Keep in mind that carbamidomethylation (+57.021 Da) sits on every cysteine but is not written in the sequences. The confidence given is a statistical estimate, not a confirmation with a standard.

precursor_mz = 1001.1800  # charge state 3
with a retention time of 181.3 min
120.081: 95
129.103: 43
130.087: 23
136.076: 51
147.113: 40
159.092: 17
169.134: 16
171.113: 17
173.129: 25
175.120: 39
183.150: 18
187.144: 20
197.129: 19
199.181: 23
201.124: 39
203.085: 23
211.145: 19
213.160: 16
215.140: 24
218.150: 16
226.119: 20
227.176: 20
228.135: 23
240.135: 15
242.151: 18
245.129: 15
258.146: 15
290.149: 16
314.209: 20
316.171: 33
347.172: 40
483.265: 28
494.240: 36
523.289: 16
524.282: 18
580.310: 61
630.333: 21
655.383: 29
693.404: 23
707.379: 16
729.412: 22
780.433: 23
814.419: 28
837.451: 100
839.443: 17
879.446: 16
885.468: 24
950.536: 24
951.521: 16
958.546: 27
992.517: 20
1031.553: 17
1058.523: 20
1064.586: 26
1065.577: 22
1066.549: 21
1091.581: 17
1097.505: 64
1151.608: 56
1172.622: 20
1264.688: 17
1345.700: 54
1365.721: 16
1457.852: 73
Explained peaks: 147.113 is y1; 218.150 is y2; 523.289 is y5; 580.310 is y6; 693.404 is y7; 780.433 is y8; 837.451 is y9; 950.536 is y10; 1064.586 is y11; 1151.608 is y12; 1264.688 is y13; 171.113 is b2; 258.146 is b3; 655.383 is b7; 1172.622 is b12; 129.103 is y1-H2O; 130.087 is y1-NH3; 201.124 is y2-NH3; 240.135 is b3-H2O; 524.282 is b6-H2O; 228.135 is internal-IGG; 120.081 is immonium F
Peptide candidates: {"LGSVGQLSTTDLTGGTFTLSNIGSIGGTFAK selected as M+1": "fairly confident, 90%"}
Modifications: none
Observed mass: 3000.518 Da (M+1 peak)

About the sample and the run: This sample is of Homo sapiens origin. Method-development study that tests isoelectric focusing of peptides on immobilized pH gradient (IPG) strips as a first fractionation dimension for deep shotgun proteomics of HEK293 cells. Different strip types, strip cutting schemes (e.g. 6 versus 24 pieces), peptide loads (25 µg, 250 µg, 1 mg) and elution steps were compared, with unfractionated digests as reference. Sample details: run type: fraction series; strain: HEK293; material: cells; dose: 250 µg peptide; fraction: 04. The peptide ions were fragmented by HCD.